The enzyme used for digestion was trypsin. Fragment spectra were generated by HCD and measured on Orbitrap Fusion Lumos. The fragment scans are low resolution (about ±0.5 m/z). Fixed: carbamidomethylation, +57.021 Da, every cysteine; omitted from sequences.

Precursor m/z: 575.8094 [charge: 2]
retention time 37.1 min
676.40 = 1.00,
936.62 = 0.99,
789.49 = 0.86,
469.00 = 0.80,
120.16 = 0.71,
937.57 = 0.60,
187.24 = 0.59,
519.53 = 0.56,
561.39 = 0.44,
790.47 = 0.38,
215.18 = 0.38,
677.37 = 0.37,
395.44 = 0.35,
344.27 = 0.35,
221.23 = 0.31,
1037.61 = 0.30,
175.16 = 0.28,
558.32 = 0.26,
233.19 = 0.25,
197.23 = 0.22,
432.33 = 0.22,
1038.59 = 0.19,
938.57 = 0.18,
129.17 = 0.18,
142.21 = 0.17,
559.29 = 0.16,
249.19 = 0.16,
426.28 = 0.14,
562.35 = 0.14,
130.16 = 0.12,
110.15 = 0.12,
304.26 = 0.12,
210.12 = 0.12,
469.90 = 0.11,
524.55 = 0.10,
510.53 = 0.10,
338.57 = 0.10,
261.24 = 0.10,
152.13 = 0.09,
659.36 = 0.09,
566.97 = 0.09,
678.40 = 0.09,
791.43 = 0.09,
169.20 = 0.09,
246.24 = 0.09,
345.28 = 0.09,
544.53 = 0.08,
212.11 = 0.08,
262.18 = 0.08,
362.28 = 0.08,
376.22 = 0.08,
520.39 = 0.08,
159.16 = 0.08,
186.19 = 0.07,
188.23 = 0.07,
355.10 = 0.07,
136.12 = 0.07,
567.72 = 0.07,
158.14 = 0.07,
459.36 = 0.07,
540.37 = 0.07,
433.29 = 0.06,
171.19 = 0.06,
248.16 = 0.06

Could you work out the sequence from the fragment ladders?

The neutral mass of the precursor (m/z 575.8094, 2+) is 1149.604 Da.

Beginning at water plus a proton (19.018), read the y ions from the C-terminus:
y1 175.16: +156.14 = R
y2 304.26: +129.10 = E
y3 432.33: +128.07 = K/Q
y4 561.39: +129.06 = E
y5 676.40: +115.01 = D
y6 789.49: +113.09 = L/I
y7 936.62: +147.13 = F
y8 1037.61: +100.99 = T
From the final y ion to the full peptide (MH+): 113.00 = L/I

b ladder, read from the N-terminal end, beginning with a proton (1.007):
b2 215.18: +214.17 = a gap (could be D + V, or L/I + T, in either order)
b3 362.28: +147.10 = F

LTFLDEKER matches; calculated mass 1149.603 Da. The steps do not tell L from I or K from Q, so the letters chosen there are not shown by the ladders.

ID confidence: confident
What each peak is: immonium F = 120.16, y1-NH3 = 158.14, y1 = 175.16, a2 = 187.24, b2-H2O = 197.23, b2 = 215.18, y2 = 304.26, b3-H2O = 344.27, b3 = 362.28, y6(2+) = 395.44, y3 = 432.33, y3+i = 433.29, y7(2+) = 469.00, y8(2+) = 519.53, y4 = 561.39, y4+i = 562.35, p-H2O(2+) = 566.97, y5-NH3 = 659.36, y5 = 676.40, y5+i = 677.37, y6 = 789.49, y6+i = 790.47, y7 = 936.62, y7+i = 937.57, y8 = 1037.61, y8+i = 1038.59